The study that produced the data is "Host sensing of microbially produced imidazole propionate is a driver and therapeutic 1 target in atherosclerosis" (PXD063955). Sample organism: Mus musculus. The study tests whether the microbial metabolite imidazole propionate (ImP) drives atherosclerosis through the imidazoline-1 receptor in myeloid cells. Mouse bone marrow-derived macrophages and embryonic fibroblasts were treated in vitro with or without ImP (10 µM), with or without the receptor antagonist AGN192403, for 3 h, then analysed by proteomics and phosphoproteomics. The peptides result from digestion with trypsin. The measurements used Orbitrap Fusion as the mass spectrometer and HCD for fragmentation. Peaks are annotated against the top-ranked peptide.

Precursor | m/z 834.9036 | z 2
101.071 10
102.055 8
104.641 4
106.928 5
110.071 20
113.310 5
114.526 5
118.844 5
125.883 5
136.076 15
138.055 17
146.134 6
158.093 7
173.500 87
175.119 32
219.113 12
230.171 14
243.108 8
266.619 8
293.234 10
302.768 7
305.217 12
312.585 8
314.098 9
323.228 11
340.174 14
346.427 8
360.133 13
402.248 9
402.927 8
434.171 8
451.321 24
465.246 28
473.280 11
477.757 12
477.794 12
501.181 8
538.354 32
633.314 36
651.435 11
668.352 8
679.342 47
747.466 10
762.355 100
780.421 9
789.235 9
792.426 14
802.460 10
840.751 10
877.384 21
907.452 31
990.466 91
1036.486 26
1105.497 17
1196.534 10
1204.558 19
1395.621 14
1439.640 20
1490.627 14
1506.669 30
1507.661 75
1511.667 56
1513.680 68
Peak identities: 175.119 = y1 +R, 402.248 = y3 +QV, 473.280 = y4 +A, 633.314 = y5 +C(cam), 762.355 = y6 +E, 877.384 = y7 +D, 990.466 = y8 +I, 1105.497 = y9 +D, 1204.558 = y10 +V, 465.246 = b1 +(tmtpro)-C(cam), 679.342 = b3 +VD, 792.426 = b4 +I, 907.452 = b5 +D, 1036.486 = b6 +E, 1196.534 = b7 +C(cam), 1395.621 = b9 +AQ, 158.093 = y1-NH3, 360.133 = int(C(cam)AQ), 101.071 = imm(Q), 102.055 = imm(E), 305.217 = cleaved tag
Candidate sequences:
- (tmtpro)-C(cam)VDIDEC(cam)AQVR	high
Mods: a TMTpro tag on the N-terminus, carbamidomethylation on C1 and carbamidomethylation on C7
Chemical formula: C61[13C]7H114N18[15N]2O24S2
Intensity explained: 44%
Backbone bonds with an ion: 10 of 10
From protein: Latent-transforming growth factor beta-binding protein 1 (Ltbp1, Q8CG19)
Organism: Mus musculus
Precursor neutral mass: 1667.793 Da